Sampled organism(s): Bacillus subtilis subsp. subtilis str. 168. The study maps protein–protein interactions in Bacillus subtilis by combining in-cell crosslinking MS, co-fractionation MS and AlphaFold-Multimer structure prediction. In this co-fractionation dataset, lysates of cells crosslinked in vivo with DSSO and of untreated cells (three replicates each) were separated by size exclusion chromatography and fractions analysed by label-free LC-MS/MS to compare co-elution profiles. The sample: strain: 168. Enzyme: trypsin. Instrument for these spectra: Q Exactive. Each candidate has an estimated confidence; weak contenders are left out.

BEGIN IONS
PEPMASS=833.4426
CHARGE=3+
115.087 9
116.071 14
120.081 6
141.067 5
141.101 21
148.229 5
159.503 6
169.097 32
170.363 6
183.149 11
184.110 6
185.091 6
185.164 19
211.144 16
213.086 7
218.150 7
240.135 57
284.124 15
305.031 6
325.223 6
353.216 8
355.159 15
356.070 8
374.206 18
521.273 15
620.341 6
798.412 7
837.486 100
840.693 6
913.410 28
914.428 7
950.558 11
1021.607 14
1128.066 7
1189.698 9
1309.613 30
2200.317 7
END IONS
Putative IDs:
* IVWHFDDPLADPAAIPLYFVAK, probable
PTMs: none | Molecular formula: C123H176N26O30 | Calculated monoisotopic mass: 2497.3046 Da | Mass error: +0.6 ppm | Intensity explained: 81% | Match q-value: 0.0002
Fragment ions:
837.486	y(7)
240.135	int(PAA)
169.097	int(PA)
1309.613	b(11)
913.410	b(7)
141.101	int(PA-CO)
185.164	a(2)
374.206	int(PLY)
211.144	int(PL)
284.124	int(ADP)
355.159	int(ADPA)
521.273	int(PLYF)
1021.607	y(9)
950.558	y(8)
183.149	int(PL-CO)
1189.698	y(11)
353.216	int(PAAI)
213.086	int(DP)
218.150	y(2)
620.341	int(PLYFV)
185.091	int(DP-CO)
120.081	F immonium